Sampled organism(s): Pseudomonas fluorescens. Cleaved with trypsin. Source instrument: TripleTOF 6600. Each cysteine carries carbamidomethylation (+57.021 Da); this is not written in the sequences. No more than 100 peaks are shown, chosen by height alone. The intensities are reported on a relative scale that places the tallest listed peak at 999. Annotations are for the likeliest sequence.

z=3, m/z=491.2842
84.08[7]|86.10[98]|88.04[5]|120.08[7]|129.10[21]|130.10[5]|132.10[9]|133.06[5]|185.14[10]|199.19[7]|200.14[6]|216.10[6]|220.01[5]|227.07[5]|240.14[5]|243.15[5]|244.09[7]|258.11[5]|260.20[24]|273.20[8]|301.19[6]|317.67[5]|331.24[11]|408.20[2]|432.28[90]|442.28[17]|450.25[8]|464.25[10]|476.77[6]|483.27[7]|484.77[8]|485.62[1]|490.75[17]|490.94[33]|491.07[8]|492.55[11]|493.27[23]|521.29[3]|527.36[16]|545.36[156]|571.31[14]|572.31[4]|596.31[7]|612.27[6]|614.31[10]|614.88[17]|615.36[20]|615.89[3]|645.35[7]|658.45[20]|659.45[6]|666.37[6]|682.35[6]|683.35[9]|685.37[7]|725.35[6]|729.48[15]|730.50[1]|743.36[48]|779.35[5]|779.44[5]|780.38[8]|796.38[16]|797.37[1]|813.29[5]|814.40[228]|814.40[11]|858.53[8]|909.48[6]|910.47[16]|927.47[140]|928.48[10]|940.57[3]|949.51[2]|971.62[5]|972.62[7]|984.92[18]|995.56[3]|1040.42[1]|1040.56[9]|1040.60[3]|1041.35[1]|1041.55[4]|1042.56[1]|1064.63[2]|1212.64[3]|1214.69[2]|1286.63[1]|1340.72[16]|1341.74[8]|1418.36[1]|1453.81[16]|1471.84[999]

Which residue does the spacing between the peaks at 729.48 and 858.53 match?
For a gap of 129.05, the match is glutamate (E), with residue mass 129.04.

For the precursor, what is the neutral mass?
It is 1470.831 Da, since (m/z − 1.00728) × 3 gives that value.

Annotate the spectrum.
y1 +L: 132.10
y2 +K: 260.20
y4 +TA: 432.28
y5 +L: 545.36
y6 +L: 658.45
y7 +A: 729.48
y8 +E: 858.53
y9 +L: 971.62
y11^2 +EK: 614.88
b2 +DQ: 244.09
b5 +EKL: 614.31
b6 +E: 743.36
b7 +A: 814.40
b8 +L: 927.47
b9 +L: 1040.56
b10^2 +T: 571.31
b11 +A: 1212.64
b12 +K: 1340.72
y5-H2O: 527.36
b2-NH3: 227.07
b6-H2O: 725.35
b7-H2O: 796.38
b8-H2O: 909.48
a2: 216.10
int. AK: 200.14
int. QE: 258.11
imm. K-NH3: 84.08
imm. L/I: 86.10
y6 isotope: 659.45
b7-H2O isotope: 797.37
b8 isotope: 928.48

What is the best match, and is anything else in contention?
DQEKLEALLTAKL
Assignment confidence: confident
Runners-up: -

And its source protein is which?
Transaldolase (tal_1, A0A5E6SJV5), residues 296 to 308 (not unique: other genes encoding it, 1).

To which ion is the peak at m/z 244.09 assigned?
It is b2 at m/z 244.09: the first 2 residues (DQ), charge 1+.

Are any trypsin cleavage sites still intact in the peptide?
The peptide has 2, after K4 and K12.